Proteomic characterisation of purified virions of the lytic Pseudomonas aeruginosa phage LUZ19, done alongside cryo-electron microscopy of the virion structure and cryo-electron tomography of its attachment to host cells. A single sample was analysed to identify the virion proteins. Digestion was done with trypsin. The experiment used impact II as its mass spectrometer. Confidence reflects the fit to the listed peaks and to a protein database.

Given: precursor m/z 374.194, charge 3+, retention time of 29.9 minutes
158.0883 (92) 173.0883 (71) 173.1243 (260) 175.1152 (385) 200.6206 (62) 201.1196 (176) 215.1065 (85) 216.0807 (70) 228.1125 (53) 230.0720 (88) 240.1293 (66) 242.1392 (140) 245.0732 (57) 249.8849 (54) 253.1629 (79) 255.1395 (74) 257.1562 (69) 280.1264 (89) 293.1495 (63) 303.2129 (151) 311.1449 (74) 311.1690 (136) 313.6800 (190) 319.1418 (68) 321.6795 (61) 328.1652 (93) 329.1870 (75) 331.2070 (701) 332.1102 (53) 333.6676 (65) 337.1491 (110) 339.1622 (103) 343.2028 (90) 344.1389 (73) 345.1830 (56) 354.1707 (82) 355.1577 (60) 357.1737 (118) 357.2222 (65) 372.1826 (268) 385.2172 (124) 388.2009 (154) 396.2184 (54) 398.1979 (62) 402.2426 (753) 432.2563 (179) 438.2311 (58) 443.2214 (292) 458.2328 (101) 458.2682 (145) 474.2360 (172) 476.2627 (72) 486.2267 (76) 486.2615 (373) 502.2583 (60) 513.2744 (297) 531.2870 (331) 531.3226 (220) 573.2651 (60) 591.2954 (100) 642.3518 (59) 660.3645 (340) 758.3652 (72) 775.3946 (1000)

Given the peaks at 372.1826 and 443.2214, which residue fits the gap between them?
Observed 71.0388, residue mass 71.0371, matched to alanine (A).

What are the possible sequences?
NKEAFEAGVR (confident)

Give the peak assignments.
y1-NH3 (158.0883); y1 (175.1152); y2-NH3 (257.1562); y3 (331.2070); b3-H2O (354.1707); b3-NH3 (355.1577); int(EAGV) (357.1737); b3 (372.1826); y4-NH3 (385.2172); y4 (402.2426); b4 (443.2214); y5-H2O (513.2744); y5 (531.2870); b5-NH3 (573.2651)

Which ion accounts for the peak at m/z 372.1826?
m/z 372.1826 is due to b3, that is, the first 3 residues (NKE), charge 1+.

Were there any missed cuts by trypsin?
1 in total, after K2.

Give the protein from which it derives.
Internal virion protein (gp36, A9J7C3), residues 849 to 858.